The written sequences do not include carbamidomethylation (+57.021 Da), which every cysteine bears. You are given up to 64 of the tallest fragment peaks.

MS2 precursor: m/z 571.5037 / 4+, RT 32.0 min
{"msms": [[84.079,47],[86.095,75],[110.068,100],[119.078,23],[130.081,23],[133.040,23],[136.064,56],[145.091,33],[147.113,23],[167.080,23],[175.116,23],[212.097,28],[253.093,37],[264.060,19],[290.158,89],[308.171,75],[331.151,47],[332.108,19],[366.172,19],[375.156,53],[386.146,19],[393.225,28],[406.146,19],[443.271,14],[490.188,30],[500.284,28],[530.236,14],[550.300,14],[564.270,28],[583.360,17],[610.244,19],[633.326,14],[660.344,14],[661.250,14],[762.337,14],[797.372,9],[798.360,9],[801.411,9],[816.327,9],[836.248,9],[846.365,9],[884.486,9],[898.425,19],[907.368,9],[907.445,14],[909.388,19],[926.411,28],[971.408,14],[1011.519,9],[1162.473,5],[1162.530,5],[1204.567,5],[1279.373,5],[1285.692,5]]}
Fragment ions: 290.16: b3-H2O; 86.10: immonium L/I; 308.17: b3; 84.08: immonium K-NH3; 393.23: y3; 500.28: y5-CH4SO; 564.27: y5; 926.41: b8; 130.08: y1-NH3; 147.11: y1; 332.11: internal-CGN; 898.43: a8; 909.39: b8-NH3; 443.27: y4-CH4SO; 971.41: y8; 797.37: b7
Matches:
1) GIHPNYDEITATCSCGNVM(ox)K, highly likely, 90%
Mods: oxidation on M19 | Error: +4.0 ppm | Matched intensity: 41% | Backbone bonds with an ion: 7 of 19 | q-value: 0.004 | Neutral mass: 2281.986 Da | Order not fixed by the main ion series: G1-H3, P4-D7, I9-T12, C13-C15, G16-N17, V18-M19

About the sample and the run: Digestion: trypsin.